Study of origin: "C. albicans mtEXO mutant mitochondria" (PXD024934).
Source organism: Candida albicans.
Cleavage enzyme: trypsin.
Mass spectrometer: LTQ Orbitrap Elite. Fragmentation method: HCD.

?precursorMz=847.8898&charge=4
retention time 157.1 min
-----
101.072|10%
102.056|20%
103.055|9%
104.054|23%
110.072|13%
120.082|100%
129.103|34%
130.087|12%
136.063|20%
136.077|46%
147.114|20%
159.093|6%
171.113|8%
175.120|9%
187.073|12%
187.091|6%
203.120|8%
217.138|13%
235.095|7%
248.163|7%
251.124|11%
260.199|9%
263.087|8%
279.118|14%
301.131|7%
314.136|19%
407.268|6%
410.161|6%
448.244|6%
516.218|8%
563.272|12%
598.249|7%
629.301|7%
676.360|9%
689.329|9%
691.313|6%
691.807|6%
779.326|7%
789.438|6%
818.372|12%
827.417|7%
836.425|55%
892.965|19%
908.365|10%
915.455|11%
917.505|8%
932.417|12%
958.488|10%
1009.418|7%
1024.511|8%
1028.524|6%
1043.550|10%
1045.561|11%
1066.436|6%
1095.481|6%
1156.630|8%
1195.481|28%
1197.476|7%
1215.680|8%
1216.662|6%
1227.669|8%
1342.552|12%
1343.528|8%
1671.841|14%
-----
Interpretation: KQYEDDETGEFMMLPTDMALKEESYFLK - almost certain, 99%
Modified residues: none; Molecular formula: C150H226N32O51S3; Error: +1.9 ppm; Taxon: Candida albicans; Neutral mass: 3387.530 Da
Peak assignments: {"147.114": "y_1 +K", "260.199": "y_2 +L", "407.268": "y_3 +F", "915.455": "y_7", "1043.550": "y_8 +K", "1156.630": "y_9 +L", "1227.669": "y_10 +A", "1671.841": "y_14", "836.425": "y_14^2", "892.965": "y_15^2 +L", "958.488": "y_16^2 +M", "779.326": "b_6", "908.365": "b_7 +E", "1009.418": "b_8 +T", "1066.436": "b_9 +G", "1195.481": "b_10 +E", "598.249": "b_10^2", "1342.552": "b_11 +F", "129.103": "y_1-H2O", "130.087": "y_1-NH3", "827.417": "y_14-H2O^2", "187.073": "GE internal", "251.124": "FM-CO internal", "279.118": "FM internal", "314.136": "PTD internal", "410.161": "FMM internal", "516.218": "PTDMA internal", "629.301": "PTDMAL internal", "101.072": "imm(Q)", "102.056": "imm(E)", "104.054": "imm(M)", "120.082": "imm(F)", "136.077": "imm(Y)"}